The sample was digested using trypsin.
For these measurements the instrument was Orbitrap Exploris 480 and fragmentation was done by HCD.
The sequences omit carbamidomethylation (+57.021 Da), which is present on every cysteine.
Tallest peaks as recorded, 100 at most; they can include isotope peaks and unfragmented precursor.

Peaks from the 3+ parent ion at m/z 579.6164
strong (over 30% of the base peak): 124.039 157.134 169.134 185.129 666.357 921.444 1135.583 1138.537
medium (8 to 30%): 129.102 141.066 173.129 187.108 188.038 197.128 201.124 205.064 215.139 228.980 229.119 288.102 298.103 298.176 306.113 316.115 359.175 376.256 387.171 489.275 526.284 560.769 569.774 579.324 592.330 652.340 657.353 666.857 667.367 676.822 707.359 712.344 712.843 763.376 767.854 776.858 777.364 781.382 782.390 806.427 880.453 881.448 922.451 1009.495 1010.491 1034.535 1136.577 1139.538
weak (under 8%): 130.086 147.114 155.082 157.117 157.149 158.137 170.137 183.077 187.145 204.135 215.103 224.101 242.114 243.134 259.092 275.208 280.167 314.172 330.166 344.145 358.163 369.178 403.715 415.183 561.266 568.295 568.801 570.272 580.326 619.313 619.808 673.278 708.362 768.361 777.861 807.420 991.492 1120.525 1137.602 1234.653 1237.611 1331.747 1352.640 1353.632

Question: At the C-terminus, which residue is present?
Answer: Lysine, i.e. K.

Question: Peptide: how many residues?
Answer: Its length is 15 residues.

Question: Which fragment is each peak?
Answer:
m/z 147.11: y1
m/z 204.14: y2
m/z 489.28: y4
m/z 652.34: y5
m/z 781.38: y6
m/z 880.45: y7
m/z 1009.50: y8
m/z 1138.54: y9
m/z 569.77: y9^2+
m/z 1237.61: y10
m/z 619.31: y10^2+
m/z 1352.64: y11
m/z 676.82: y11^2+
m/z 712.34: y12^2+
m/z 776.86: y13^2+
m/z 185.13: b2
m/z 314.17: b3
m/z 129.10: y1-H2O
m/z 130.09: y1-NH3
m/z 187.11: y2-NH3
m/z 763.38: y6-H2O
m/z 991.49: y8-H2O
m/z 1120.53: y9-H2O
m/z 560.77: y9-H2O^2+
m/z 767.85: y13-H2O^2+
m/z 157.13: a2
m/z 298.10: internal EAD-H2O
m/z 316.12: internal EAD
m/z 344.15: internal DVE
m/z 358.16: internal VEE
m/z 415.18: internal EADV
m/z 158.14: a2 M+1
m/z 561.27: y9-H2O^2+ M+1
m/z 570.27: y9^2+ M+1
m/z 712.84: y12^2+ M+1
m/z 768.36: y13-H2O^2+ M+1
m/z 777.36: y13^2+ M+1
m/z 777.86: y13^2+ M+2
m/z 782.39: y6 M+1
m/z 1010.49: y8 M+1
m/z 1139.54: y9 M+1
m/z 1353.63: y11 M+1

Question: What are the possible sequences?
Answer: ALEADVEEVEYREGK
Confidence: secure, 99%
Another precursor seems to contribute: GM(+15.99)TVPVTLDVDTDTKK/3 at m/z 579.30, with b2 205.06, y2 275.21, b3 306.11, y3 376.26, y5 592.33, y6 707.36, y7 806.43, y9 1034.54, y10 1135.58, y11 1234.65